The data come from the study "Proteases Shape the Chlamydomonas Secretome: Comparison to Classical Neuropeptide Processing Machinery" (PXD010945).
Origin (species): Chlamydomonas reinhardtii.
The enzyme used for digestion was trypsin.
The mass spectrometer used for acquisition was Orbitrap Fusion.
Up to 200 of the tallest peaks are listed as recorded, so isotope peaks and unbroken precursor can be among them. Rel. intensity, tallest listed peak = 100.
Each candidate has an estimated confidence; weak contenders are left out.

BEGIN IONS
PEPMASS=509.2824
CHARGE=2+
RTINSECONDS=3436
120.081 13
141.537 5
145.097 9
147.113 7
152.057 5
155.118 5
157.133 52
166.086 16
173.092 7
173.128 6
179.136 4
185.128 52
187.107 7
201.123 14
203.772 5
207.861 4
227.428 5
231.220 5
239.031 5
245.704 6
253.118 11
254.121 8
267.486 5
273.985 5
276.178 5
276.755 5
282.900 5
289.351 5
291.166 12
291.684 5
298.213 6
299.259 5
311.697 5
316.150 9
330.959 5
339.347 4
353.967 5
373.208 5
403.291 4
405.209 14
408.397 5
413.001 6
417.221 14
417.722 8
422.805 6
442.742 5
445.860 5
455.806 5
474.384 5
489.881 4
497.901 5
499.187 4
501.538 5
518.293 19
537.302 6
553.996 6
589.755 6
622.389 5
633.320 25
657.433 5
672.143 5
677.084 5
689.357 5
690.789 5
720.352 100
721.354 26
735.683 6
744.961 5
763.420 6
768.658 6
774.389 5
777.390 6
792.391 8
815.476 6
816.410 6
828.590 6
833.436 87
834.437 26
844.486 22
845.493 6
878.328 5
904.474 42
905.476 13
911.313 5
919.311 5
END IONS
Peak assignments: 147.113 = y1 +K; 291.166 = y3 +SG; 405.209 = y4 +N; 518.293 = y5 +L; 633.320 = y6 +D; 720.352 = y7 +S; 833.436 = y8 +I; 417.221 = y8^2; 904.474 = y9 +A; 185.128 = b2 +LA; 298.213 = b3 +I; 187.107 = y2-NH3; 816.410 = y8-NH3; 157.133 = a2; 173.128 = IS-CO internal; 201.123 = IS internal; 316.150 = ISD internal; 417.722 = y8^2 iso1; 721.354 = y7 iso1; 834.437 = y8 iso1; 905.476 = y9 iso1
Candidate sequences: {"LAISDLNSGK": "confident"}
PTMs: none; Chemical formula: C43H76N12O16; Calculated monoisotopic mass: 1016.5502 Da; Precursor mass error: +0.0 ppm; Backbone bonds with an ion: 8 of 9; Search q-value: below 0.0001; Source protein: peptidylprolyl isomerase (CHLRE_10g453900v5, A0A2K3DBD8); Protein positions: 168-177; Organism: Chlamydomonas reinhardtii; Neutral mass: 1016.550 Da; Stretches of unproven order: S8-G9